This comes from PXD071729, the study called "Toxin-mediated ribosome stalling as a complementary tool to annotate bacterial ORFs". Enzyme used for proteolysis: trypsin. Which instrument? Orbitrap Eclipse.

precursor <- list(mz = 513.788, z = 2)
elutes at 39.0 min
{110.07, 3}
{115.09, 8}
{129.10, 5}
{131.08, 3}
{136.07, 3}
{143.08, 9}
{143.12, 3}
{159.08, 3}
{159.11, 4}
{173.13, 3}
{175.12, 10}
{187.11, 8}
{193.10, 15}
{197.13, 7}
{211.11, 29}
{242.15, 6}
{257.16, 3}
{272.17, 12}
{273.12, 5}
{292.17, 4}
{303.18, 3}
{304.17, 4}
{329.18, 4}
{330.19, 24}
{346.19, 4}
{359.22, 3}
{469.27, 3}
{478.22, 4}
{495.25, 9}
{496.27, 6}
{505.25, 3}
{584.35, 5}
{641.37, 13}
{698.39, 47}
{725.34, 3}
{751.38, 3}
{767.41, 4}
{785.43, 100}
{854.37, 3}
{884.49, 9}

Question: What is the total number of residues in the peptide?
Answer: Length: 12 residues.

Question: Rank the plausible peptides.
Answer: AAVSGGAPLGAR
Probability correct: 99%
Close rivals: none

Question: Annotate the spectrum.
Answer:
m/z 115.09: a2
m/z 143.08: b2
m/z 159.11: int(VS-CO)
m/z 175.12: y1
m/z 187.11: int(VS)
m/z 242.15: b3
m/z 273.12: int(SGGA)
m/z 303.18: y3
m/z 329.18: b4
m/z 469.27: y11-H2O²⁺
m/z 584.35: y6
m/z 641.37: y7
m/z 698.39: y8
m/z 767.41: y9-H2O
m/z 785.43: y9
m/z 884.49: y10

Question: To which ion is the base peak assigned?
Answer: m/z 785.43: y9, the last 9 residues (SGGAPLGAR), charge 1+.